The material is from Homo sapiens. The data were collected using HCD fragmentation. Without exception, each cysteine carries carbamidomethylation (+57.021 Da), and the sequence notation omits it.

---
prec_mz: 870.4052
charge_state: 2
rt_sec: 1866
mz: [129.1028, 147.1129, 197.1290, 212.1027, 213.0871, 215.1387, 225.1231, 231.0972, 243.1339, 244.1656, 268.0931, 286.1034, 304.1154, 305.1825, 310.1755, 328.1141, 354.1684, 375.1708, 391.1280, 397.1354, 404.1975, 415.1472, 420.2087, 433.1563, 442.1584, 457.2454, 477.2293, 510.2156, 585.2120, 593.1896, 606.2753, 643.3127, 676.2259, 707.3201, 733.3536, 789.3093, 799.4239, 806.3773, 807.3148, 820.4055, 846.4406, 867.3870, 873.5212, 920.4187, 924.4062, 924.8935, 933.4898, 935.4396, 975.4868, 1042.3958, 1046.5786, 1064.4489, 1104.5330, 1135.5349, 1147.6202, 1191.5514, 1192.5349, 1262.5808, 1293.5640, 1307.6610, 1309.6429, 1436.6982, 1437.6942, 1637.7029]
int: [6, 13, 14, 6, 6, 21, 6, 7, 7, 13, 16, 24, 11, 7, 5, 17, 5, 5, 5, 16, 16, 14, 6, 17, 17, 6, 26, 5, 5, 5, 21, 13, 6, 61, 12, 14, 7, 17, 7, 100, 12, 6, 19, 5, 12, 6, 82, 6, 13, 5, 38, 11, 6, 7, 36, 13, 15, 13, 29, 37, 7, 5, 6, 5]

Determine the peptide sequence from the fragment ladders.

Charge 2+ and m/z 870.4052 put the neutral mass of the precursor at 1738.796 Da.

Series: y; read from: C-terminus; start: water plus a proton (19.018):
y1 147.1129: +128.0951 = K
y3 305.1825: +158.0696 = possibly A + S, or G + T (order not shown)
y4 420.2087: +115.0262 = D
y5 477.2293: +57.0206 = G
y6 606.2753: +129.0460 = E
y7 707.3201: +101.0448 = T
y8 820.4055: +113.0854 = L/I
y9 933.4898: +113.0843 = L/I
y10 1046.5786: +113.0888 = L/I
y11 1147.6202: +101.0416 = T
y12 1307.6610: +160.0408 = C(+57.02)
y13 1436.6982: +129.0372 = E
Mass difference, last y ion to MH+: 303.10 = an unresolved gap

In the b series, reading runs from the N-terminus and begins at a proton (1.007):
b ion 304.1154: +303.1081 = an unresolved gap
b ion 433.1563: +129.0409 = E
b ion 593.1896: +160.0333 = C(+57.02)
b ion 807.3148: +214.1252 = possibly L/I + T (order not shown)

What the steps support is <303.1081>ECTLLLTEGD<158.0696>K; they leave the rest open. I and L are not distinguished.

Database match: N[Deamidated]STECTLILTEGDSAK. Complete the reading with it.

303.1081 = N[Deamidated]ST (calculated 303.107)
158.0696 = SA (calculated 158.069)
The whole peptide comes to 1738.793 Da, against 1738.796 measured.

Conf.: firm, 99%
Ion assignments:
147.1129 → y1
305.1825 → y3
420.2087 → y4
477.2293 → y5
606.2753 → y6
707.3201 → y7
820.4055 → y8
933.4898 → y9
1046.5786 → y10
1147.6202 → y11
1307.6610 → y12
1436.6982 → y13
304.1154 → b3
433.1563 → b4
593.1896 → b5
807.3148 → b7
129.1028 → y1-H2O
286.1034 → b3-H2O
415.1472 → b4-H2O
676.2259 → b6-H2O
789.3093 → b7-H2O
197.1290 → internal-TL-H2O
213.0871 → internal-TE-H2O
215.1387 → internal-TL
231.0972 → internal-TE
375.1708 → internal-CTL
391.1280 → internal-TEC
1437.6942 → y13 13C